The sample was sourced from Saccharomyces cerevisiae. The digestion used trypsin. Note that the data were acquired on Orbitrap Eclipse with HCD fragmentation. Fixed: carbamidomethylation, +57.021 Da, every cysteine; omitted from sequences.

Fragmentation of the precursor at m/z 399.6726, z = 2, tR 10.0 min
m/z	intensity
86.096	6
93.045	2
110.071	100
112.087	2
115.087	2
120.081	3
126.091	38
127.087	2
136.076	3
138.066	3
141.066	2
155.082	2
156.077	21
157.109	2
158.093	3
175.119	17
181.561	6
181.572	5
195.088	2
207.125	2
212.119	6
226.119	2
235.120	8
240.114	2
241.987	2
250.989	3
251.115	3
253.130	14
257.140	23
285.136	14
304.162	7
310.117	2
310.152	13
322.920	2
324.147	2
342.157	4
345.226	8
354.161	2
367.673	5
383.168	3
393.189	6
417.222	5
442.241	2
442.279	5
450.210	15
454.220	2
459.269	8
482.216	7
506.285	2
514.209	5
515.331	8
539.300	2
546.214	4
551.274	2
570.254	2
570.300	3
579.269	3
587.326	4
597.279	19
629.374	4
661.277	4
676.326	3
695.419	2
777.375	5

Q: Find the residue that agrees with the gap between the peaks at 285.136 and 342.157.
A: The two peaks differ by 57.021; this matches glycine (G), residue mass 57.021.

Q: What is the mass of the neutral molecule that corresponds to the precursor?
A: 797.331 Da, calculated as (m/z − 1.00728) × 2.

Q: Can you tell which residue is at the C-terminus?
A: Histidine (H).

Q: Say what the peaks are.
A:
m/z 156.077: y1 +H
m/z 253.130: y2 +P
m/z 310.152: y3 +G
m/z 514.209: y5 +GM[Oxidation]
m/z 661.277: y6 +F
m/z 285.136: b2 +HF
m/z 342.157: b3 +G
m/z 546.214: b5 +M[Oxidation]G
m/z 138.066: y1-H2O
m/z 235.120: y2-H2O
m/z 393.189: y4-CH4SO
m/z 450.210: y5-CH4SO
m/z 597.279: y6-CH4SO
m/z 324.147: b3-H2O
m/z 482.216: b5-CH4SO
m/z 579.269: b6-CH4SO
m/z 257.140: a2
m/z 367.673: precursor-CH4SO(2+)
m/z 127.087: internal GP-CO
m/z 155.082: internal GP
m/z 110.071: imm(H)
m/z 120.081: imm(F)

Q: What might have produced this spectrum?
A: HFGM[Oxidation]GPH
Confidence: very high, 99%

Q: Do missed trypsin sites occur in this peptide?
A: No, none.

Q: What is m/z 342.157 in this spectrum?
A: The peak at m/z 342.157 is b3: the first 3 residues (HFG), charge 1+.

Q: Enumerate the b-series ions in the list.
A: b2, b3 and b5.